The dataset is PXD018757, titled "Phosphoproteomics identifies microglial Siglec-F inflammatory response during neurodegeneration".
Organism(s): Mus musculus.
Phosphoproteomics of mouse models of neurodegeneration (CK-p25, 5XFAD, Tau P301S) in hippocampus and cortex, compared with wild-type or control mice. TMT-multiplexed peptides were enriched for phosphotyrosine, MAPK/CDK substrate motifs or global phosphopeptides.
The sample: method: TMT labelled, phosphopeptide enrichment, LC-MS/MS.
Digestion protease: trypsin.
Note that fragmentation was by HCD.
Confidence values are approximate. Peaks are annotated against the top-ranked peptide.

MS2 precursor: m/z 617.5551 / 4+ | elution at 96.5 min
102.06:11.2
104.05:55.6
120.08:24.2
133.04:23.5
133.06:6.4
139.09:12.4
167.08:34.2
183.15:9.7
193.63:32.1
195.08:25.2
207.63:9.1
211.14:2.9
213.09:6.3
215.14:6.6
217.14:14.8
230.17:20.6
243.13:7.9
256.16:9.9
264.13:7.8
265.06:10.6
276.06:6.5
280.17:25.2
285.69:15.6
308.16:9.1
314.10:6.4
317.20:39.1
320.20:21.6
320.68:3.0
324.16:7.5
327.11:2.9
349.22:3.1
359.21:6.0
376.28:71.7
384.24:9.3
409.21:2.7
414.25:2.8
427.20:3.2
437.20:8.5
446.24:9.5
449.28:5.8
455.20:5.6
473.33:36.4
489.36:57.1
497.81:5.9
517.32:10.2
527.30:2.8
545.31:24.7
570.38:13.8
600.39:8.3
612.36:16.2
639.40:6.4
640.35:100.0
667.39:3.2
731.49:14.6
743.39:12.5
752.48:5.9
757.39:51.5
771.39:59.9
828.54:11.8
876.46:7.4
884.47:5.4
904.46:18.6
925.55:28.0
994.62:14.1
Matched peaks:
376.28  y1
489.36  y2
731.49  y4
828.54  y5
317.20  b1
414.25  b2
640.35  b4
771.39  b5
884.47  b6
600.39  y3-H2O
449.28  y6-H3PO4^2
994.62  y7-H3PO4
497.81  y7-H3PO4^2
612.36  a4
743.39  a5
183.15  int. PL-CO
211.14  int. PL
215.14  int. LE-CO
243.13  int. LE
265.06  int. PS[Phospho]
276.06  int. DC[Carbamidomethyl]
324.16  int. PPE
455.20  int. PPEM
102.06  imm E
104.05  imm M
133.04  imm C(cam)
230.17  tag ion
Interpretation: [TMT6plex]-SPPEMLESDC[Carbamidomethyl]PS[Phospho]PLELK[TMT6plex]
Assignment confidence: very high, 99%
PTMs: a TMT 6/10/11-plex tag on the N-terminus, carbamidomethylation on C10, phosphorylation on S12 and a TMT 6/10/11-plex tag on K17
Explained intensity: 53%
Source protein: Dual specificity calcium/calmodulin-dependent 3',5'-cyclic nucleotide phosphodiesterase 1B (Pde1b, Q01065)
Position in protein: 7-23
Protein's organism: Mus musculus
Observed mass: 2466.191 Da
Order not shown by the fragments: P3-E4, E7-S12, L14-E15